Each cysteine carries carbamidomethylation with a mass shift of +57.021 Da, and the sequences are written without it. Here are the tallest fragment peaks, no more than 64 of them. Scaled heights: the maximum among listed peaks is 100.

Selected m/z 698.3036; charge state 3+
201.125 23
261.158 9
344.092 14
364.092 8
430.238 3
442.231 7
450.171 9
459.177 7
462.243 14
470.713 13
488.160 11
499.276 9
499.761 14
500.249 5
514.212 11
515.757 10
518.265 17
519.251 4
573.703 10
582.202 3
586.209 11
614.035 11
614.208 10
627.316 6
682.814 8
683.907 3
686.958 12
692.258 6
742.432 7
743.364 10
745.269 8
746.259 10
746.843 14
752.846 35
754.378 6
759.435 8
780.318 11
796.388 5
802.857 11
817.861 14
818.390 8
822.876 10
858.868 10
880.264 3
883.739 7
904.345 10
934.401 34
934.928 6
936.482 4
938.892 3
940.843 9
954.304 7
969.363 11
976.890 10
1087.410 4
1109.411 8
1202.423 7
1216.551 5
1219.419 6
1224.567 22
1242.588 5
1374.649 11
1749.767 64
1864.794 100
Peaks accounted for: y2 261.16, y4 518.27, y6 759.44, y11 1374.65, y13(2+) 817.86, y14 1749.77, y15 1864.79, b4 459.18, y4-18 500.25, y8-18(2+) 499.76, y10-17 1242.59, a2 201.13
Putative peptide: DLDDMEDENEQLKQENK [good, 90%]
Modified residues: none
Calculated monoisotopic mass: 2091.8903 Da
Backbone bonds with an ion: 7 of 16
Measured neutral mass: 2091.889 Da
Residues whose order the peaks leave open: D1-L2, M5-E6, D7-Q11, L12-K13, Q14-E15, N16-K17

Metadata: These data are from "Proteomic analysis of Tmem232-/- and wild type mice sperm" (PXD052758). Sample species: Mus musculus. For digestion, trypsin was used. Spectrometer: timsTOF Pro. Fragments with a clear isotope pattern were recalculated as singly charged ions.